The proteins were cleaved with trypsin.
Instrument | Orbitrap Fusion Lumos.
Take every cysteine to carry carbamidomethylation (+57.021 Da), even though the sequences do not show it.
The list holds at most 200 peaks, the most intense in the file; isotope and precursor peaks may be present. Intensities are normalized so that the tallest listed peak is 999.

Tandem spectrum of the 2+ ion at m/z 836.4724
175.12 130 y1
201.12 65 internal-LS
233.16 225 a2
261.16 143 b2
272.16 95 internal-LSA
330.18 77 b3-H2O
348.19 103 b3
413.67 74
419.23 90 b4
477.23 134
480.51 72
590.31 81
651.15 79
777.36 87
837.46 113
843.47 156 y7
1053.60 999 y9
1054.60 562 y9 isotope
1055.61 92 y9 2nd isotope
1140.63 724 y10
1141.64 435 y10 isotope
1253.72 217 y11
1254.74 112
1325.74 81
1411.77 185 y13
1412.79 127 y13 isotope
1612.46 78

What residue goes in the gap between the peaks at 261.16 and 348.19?
A gap of 87.03 fits serine (S), residue mass 87.03.

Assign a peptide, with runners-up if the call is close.
FLSALSPLGQQLLER
Estimated confidence: 99%

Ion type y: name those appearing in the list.
y1, y7, y9, y10, y11 and y13.

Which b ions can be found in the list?
b2, b3 and b4.

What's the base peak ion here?
m/z 1053.60 represents y9, namely the last 9 residues (PLGQQLLER), charge 1+.